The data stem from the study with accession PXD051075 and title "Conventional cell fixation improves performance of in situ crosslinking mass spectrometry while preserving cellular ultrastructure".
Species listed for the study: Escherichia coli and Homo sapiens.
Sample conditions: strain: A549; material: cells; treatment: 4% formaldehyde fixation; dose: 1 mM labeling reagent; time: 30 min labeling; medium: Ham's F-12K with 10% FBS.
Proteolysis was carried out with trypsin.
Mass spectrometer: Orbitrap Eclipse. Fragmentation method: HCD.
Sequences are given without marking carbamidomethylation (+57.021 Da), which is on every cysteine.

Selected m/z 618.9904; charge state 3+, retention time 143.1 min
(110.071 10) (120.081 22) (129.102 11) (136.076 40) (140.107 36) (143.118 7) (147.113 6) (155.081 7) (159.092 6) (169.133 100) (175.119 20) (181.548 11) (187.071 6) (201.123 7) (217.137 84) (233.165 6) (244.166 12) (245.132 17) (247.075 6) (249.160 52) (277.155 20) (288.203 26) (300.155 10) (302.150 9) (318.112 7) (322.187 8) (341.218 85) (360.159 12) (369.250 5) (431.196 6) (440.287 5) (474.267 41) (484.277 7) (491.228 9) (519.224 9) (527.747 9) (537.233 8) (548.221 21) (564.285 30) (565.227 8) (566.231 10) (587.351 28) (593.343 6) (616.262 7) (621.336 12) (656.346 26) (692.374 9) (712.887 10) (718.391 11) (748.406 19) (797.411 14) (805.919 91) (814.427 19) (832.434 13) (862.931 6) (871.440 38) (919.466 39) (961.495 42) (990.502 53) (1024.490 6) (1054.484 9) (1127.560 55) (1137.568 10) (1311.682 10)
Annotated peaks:
- y_14++, 805.919
- a_2, 217.137
- y_10, 1127.560
- y_9, 990.502
- y_4, 474.267
- y_8, 919.466
- y_15++, 871.440
- y_10++, 564.285
- y_5, 587.351
- y_2, 288.203
- y_11++, 656.346
- y_1, 175.119
- y_13++, 748.406
- y_7-H2O, 814.427
- b_2, 245.132
- y_14-NH3++, 797.411
- y_7, 832.434
- b_3, 360.159
- y_6, 718.391
- y_12++, 712.887
- imm H, 110.071
- int DAL, 300.155
- b_10, 1137.568
- y_11, 1311.682
- int MLG, 302.150
- int K[+56.0262]H, 322.187
- int MDA, 318.112
- int DALK[+56.0262], 484.277
- int MD, 247.075
- b_4, 431.196
- int DA, 187.071
- y_15-NH3++, 862.931
- int ALK[+56.0262], 369.250
Ranking:
1) LMDALK[+56.0262]HASNMLGELR: 0.90
Mods: propionylation on K6 | Calculated mass: 1853.9492 Da | Mass error: +0.1 ppm | Explained intensity: 56% | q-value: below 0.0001 | Protein match: Vacuolar protein sorting-associated protein 35 (VPS35, Q96QK1) | Location: 39-54 | Measured neutral mass: 1853.949 Da